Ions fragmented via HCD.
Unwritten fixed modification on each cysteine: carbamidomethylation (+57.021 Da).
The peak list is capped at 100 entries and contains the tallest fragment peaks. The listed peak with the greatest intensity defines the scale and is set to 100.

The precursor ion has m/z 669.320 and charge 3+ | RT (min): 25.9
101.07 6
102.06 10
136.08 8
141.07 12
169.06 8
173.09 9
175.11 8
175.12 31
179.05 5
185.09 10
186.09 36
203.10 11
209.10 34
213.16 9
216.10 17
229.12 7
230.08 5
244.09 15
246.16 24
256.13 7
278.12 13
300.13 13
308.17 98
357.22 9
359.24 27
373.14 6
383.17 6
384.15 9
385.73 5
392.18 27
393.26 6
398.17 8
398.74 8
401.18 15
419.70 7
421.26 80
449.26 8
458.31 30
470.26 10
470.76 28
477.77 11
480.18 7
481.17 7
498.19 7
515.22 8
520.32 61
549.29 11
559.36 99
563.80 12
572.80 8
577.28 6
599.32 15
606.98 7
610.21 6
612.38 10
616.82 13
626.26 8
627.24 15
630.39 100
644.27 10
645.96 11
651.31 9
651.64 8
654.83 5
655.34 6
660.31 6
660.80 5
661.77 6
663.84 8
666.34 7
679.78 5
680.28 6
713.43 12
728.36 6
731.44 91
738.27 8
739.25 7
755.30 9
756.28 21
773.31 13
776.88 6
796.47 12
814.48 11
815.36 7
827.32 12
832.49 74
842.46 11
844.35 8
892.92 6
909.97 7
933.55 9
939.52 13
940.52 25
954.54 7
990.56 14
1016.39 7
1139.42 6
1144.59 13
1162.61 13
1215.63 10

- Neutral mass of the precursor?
  Subtract 1.00728 from the m/z and multiply the result by 3: 2004.938 Da.

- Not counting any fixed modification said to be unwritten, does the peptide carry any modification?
  The answer is no.

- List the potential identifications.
  1) ANNTNEEAGDGTTTATVLAR: firm

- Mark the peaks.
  [(175.12, "y1+"), (246.16, "y2+"), (359.24, "y3+"), (458.31, "y4+"), (559.36, "y5+"), (630.39, "y6+"), (731.44, "y7+"), (832.49, "y8+"), (933.55, "y9+"), (990.56, "y10+"), (1162.61, "y12+"), (186.09, "b2+"), (300.13, "b3+"), (401.18, "b4+"), (515.22, "b5+"), (644.27, "b6+"), (773.31, "b7+"), (844.35, "b8+"), (1016.39, "b10+"), (612.38, "y6-H2O+"), (713.43, "y7-H2O+"), (357.22, "y7-H2O++"), (814.48, "y8-H2O+"), (1144.59, "y12-H2O+"), (572.80, "y12-H2O++"), (1215.63, "y13-H2O+"), (169.06, "b2-NH3+"), (383.17, "b4-H2O+"), (384.15, "b4-NH3+"), (626.26, "b6-H2O+"), (627.24, "b6-NH3+"), (755.30, "b7-H2O+"), (756.28, "b7-NH3+"), (827.32, "b8-NH3+"), (173.09, "internal TA"), (175.11, "internal TT-CO"), (185.09, "internal TT-H2O"), (203.10, "internal TT"), (213.16, "internal VL"), (216.10, "internal NT"), (230.08, "internal GDG"), (244.09, "internal NE"), (373.14, "internal NEE"), (102.06, "immonium E")]

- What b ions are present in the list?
  b2, b3, b4, b5, b6, b7, b8 and b10.